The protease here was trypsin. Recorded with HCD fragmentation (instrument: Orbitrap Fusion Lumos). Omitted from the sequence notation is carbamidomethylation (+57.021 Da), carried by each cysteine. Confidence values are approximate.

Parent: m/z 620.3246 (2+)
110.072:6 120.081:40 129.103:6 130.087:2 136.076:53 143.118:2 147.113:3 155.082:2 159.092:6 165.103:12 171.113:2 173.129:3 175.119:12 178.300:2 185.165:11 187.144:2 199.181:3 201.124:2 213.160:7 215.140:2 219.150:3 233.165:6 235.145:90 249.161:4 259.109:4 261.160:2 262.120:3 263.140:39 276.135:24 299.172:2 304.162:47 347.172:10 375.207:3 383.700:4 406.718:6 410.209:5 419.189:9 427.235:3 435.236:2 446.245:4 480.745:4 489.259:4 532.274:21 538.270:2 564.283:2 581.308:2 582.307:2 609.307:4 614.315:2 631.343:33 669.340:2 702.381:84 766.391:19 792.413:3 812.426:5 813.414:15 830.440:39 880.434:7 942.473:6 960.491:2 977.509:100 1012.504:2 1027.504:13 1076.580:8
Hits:
- YVFQAVLN[Deamidated]ER - secure, 99%
Modified residues: deamidation on N8
Matched intensity: 83%
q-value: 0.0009
Measured neutral mass: 1238.635 Da
Marked peaks: y1 (175.119); y2 (304.162); y3 (419.189); y4 (532.274); y5 (631.343); y6 (702.381); y7 (830.440); y8 (977.509); y8²⁺ (489.259); y9 (1076.580); b2 (263.140); b3 (410.209); b4 (538.270); b5 (609.307); y5-NH3 (614.315); y7-H2O (812.426); y7-NH3 (813.414); y7-H2O²⁺ (406.718); y8-NH3 (960.491); y8-NH3²⁺ (480.745); a2 (235.145); a5 (581.308); AV-CO internal (143.118); AV internal (171.113); VL-CO internal (185.165); VL internal (213.160); FQ internal (276.135); QAV internal (299.172); FQA internal (347.172); VFQA internal (446.245); Imm-F (120.081); Imm-Y (136.076)